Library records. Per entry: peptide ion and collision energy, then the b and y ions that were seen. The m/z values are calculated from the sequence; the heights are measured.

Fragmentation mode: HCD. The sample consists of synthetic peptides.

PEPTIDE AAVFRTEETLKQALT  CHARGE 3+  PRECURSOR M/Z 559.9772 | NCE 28
120.066 | 92 y1; 143.081 | 50 b2; 233.150 | 9 y2; 242.150 | 17 b3; 387.740 | 2 y7 2+; 388.208 | 2 b7 2+; 389.218 | 1 b4; 432.245 | 3 y4
452.730 | 3 b8 2+; 503.254 | 3 b9 2+; 545.319 | 5 b5; 559.796 | 4 b10 2+; 560.340 | 18 y5; 567.306 | 3 y10 2+; 623.843 | 4 b11 2+; 645.357 | 17 y11 2+
646.367 | 4 b6; 673.424 | 6 y6; 687.872 | 32 b12 2+; 718.891 | 65 y12 2+; 723.391 | 100 b13 2+; 768.425 | 96 y13 2+; 774.472 | 5 y7; 775.410 | 11 b7
779.933 | 25 b14 2+; 803.944 | 16 y14 2+; 903.515 | 2 y8; 904.452 | 16 b8; 1005.500 | 15 b9; 1118.584 | 46 b10; 1246.679 | 6 b11

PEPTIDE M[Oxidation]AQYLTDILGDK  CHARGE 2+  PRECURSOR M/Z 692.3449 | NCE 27
147.113 | 5 y1; 219.080 | 40 b2; 262.140 | 3 y2; 319.161 | 24 y3; 347.138 | 61 b3; 432.245 | 19 y4; 437.748 | 2 y8 2+; 510.202 | 17 b4
545.329 | 12 y5; 583.309 | 5 y10 2+; 623.286 | 9 b5; 660.356 | 62 y6; 724.333 | 2 b6; 761.404 | 62 y7; 839.360 | 3 b7; 874.488 | 61 y8
952.444 | 4 b8; 1037.551 | 100 y9; 1065.529 | 2 b9; 1165.610 | 43 y10; 1236.647 | 13 y11

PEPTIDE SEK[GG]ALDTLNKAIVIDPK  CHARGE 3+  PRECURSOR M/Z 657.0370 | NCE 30
147.113 | 6 y1; 217.082 | 7 b2; 244.166 | 100 y2; 359.193 | 3 y3; 459.220 | 12 b3; 472.277 | 2 y4; 499.306 | 2 y9 2+; 530.257 | 5 b4
571.345 | 5 y5; 606.372 | 4 y11 2+; 643.341 | 12 b5; 663.885 | 4 y12 2+; 684.429 | 4 y6; 699.883 | 6 b12 2+; 720.427 | 5 y13 2+; 749.417 | 5 b13 2+
755.466 | 13 y7; 755.946 | 16 y14 2+; 758.368 | 2 b6; 859.416 | 2 b7; 863.473 | 3 b15 2+; 877.015 | 10 y15 2+; 883.561 | 2 y8; 941.536 | 1 y16 2+
972.500 | 2 b8; 997.604 | 3 y9; 1086.543 | 2 b9; 1285.675 | 1 b11; 1510.884 | 1 y14

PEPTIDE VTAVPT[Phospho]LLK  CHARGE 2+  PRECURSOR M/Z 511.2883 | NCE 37
147.113 | 47 y1; 201.123 | 100 b2; 260.197 | 31 y2; 272.160 | 33 b3; 326.177 | 16 y5 2+; 373.281 | 32 y3; 651.348 | 56 y5; 750.416 | 24 y6
821.453 | 37 y7; 922.501 | 19 y8

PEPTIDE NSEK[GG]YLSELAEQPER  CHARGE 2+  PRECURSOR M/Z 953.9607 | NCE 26
175.119 | 8 y1; 202.082 | 8 b2; 331.125 | 5 b3; 401.214 | 73 y3; 529.273 | 38 y4; 573.263 | 24 b4; 658.315 | 28 y5; 729.353 | 49 y6
736.326 | 23 b5; 788.902 | 28 y12 2+; 842.437 | 33 y7; 849.410 | 32 b6; 853.423 | 19 y13 2+; 896.939 | 36 y14 2+; 936.442 | 18 b7; 971.479 | 30 y8
1058.511 | 100 y9; 1065.485 | 11 b8; 1171.595 | 64 y10; 1178.569 | 18 b9; 1249.606 | 13 b10; 1334.659 | 69 y11; 1378.649 | 11 b11; 1506.707 | 18 b12
1576.797 | 10 y12

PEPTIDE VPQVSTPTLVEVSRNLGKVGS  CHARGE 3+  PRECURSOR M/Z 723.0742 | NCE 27
197.128 | 29 b2; 262.140 | 4 y3; 325.187 | 54 b3; 424.255 | 33 b4; 447.256 | 8 y5; 511.287 | 8 b5; 612.335 | 4 b6; 622.852 | 4 y12 2+
778.444 | 63 y15 2+; 828.968 | 25 y16 2+; 860.983 | 4 b16 2+; 872.484 | 100 y17 2+; 917.516 | 4 y9; 922.018 | 67 y18 2+; 923.520 | 4 b9; 953.541 | 8 b18 2+
986.047 | 46 y19 2+; 1016.585 | 4 y10; 1034.573 | 8 y20 2+; 1145.627 | 4 y11

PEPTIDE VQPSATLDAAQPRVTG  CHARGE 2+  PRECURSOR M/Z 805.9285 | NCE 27
228.134 | 33 b2; 483.256 | 2 b5; 529.309 | 29 y5; 584.304 | 1 b6; 657.368 | 9 y6; 692.365 | 100 y14 2+; 697.388 | 1 b7; 728.405 | 9 y7
756.394 | 1 y15 2+; 799.442 | 12 y8; 914.469 | 18 y9; 954.489 | 1 b10; 1027.553 | 10 y10; 1082.548 | 2 b11; 1128.601 | 11 y11; 1199.638 | 7 y12
1286.670 | 5 y13; 1383.723 | 54 y14

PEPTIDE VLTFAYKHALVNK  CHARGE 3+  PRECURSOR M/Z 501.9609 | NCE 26
147.113 | 3 y1; 213.160 | 19 b2; 261.156 | 5 y2; 314.207 | 3 b3; 341.206 | 3 y6 2+; 360.224 | 2 y3; 473.308 | 2 y4; 486.785 | 4 y8 2+
516.287 | 1 b9 2+; 522.303 | 11 y9 2+; 544.345 | 3 y5; 595.838 | 17 y10 2+; 646.362 | 100 y11 2+; 681.404 | 4 y6; 702.904 | 22 y12 2+; 809.499 | 2 y7
1031.567 | 2 b9; 1043.600 | 1 y9

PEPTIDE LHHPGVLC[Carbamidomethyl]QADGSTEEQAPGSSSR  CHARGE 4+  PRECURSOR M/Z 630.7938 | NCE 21
295.648 | 89 y6 2+; 331.167 | 9 y7 2+; 349.183 | 1 y3; 377.722 | 1 b7 2+; 388.209 | 1 b3; 395.196 | 2 y8 2+; 436.215 | 2 y4; 457.737 | 2 b8 2+
493.237 | 7 y5; 521.766 | 3 b9 2+; 534.916 | 2 b15 3+; 557.285 | 3 b10 2+; 577.930 | 15 b16 3+; 590.289 | 100 y6; 614.798 | 2 b11 2+; 620.616 | 19 b17 3+
644.295 | 22 b18 3+; 661.326 | 12 y7; 686.825 | 3 b13 2+; 737.349 | 5 b14 2+; 789.385 | 3 y8; 801.870 | 21 b15 2+; 866.391 | 17 b16 2+; 930.421 | 26 b17 2+
965.939 | 32 b18 2+

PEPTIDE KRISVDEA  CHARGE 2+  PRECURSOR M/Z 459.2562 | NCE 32
219.098 | 4 y2; 285.203 | 6 b2; 292.698 | 2 b5 2+; 334.124 | 2 y3; 350.211 | 37 b6 2+; 414.732 | 18 b7 2+; 485.319 | 8 b4; 584.388 | 33 b5
699.415 | 100 b6; 789.410 | 4 y7; 828.457 | 28 b7

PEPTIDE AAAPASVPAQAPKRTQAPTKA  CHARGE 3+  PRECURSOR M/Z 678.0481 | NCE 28
143.081 | 26 b2; 214.119 | 16 b3; 311.171 | 4 b4; 382.208 | 4 b5; 416.250 | 4 y4; 568.309 | 2 b7; 732.918 | 100 y14 2+; 782.452 | 12 y15 2+
825.968 | 39 y16 2+; 861.487 | 27 y17 2+; 910.013 | 67 y18 2+; 945.531 | 8 y19 2+

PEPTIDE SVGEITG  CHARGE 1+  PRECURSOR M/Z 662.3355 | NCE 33
177.087 | 24 y2; 187.108 | 68 b2; 244.129 | 51 b3; 290.171 | 15 y3; 373.172 | 100 b4; 486.256 | 10 b5; 587.304 | 3 b6

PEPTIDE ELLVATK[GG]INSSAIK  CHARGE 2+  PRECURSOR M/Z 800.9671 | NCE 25
147.113 | 8 y1; 243.134 | 34 b2; 260.197 | 5 y2; 331.234 | 4 y3; 356.218 | 54 b3; 418.266 | 4 y4; 455.286 | 21 b4; 505.298 | 7 y5
526.324 | 12 b5; 538.309 | 8 y9 2+; 573.828 | 16 y10 2+; 619.341 | 22 y6; 623.362 | 29 y11 2+; 627.371 | 8 b6; 679.904 | 35 y12 2+; 732.425 | 28 y7
736.446 | 3 y13 2+; 869.509 | 5 b7; 974.563 | 26 y8; 982.593 | 6 b8; 1075.611 | 55 y9; 1096.636 | 2 b9; 1146.648 | 100 y10; 1245.716 | 33 y11
1270.700 | 2 b11; 1341.737 | 3 b12; 1358.800 | 7 y12; 1454.821 | 3 b13